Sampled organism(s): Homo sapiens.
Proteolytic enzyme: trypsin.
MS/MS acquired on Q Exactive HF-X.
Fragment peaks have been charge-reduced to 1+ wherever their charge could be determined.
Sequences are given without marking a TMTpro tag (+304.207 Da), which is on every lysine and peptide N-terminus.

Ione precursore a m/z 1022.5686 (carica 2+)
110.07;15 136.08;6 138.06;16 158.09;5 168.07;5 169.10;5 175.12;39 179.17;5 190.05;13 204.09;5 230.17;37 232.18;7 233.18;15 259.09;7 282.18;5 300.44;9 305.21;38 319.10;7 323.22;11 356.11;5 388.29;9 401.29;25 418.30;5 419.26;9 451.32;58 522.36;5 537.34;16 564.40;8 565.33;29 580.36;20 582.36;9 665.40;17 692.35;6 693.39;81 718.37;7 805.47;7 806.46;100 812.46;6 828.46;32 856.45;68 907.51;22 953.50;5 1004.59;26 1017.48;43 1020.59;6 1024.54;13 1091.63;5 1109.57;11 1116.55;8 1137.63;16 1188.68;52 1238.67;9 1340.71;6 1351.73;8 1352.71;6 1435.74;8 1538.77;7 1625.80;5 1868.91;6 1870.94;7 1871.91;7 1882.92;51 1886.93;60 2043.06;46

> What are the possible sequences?
PYQYPALTPEQ(deam)K
Confidence: 99%

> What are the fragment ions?
136.08 is imm Y, 169.10 is int PA, 259.09 is int EQ(deam), 282.18 is int PAL, 305.21 is cleaved tag, 451.32 is y1, 537.34 is a2, 565.33 is b2, 580.36 is y2, 665.40 is a3, 693.39 is b3, 806.46 is y4, 828.46 is a4, 856.45 is b4, 907.51 is y5, 953.50 is b5, 1020.59 is y6, 1024.54 is b6, 1091.63 is y7, 1137.63 is b7, 1188.68 is y8, 1238.67 is b8, 1351.73 is y9

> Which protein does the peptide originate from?
Fructose-bisphosphate aldolase A (ALDOA, P04075), residues 2 to 13.

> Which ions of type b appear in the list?
b2, b3, b4, b5, b6, b7 and b8.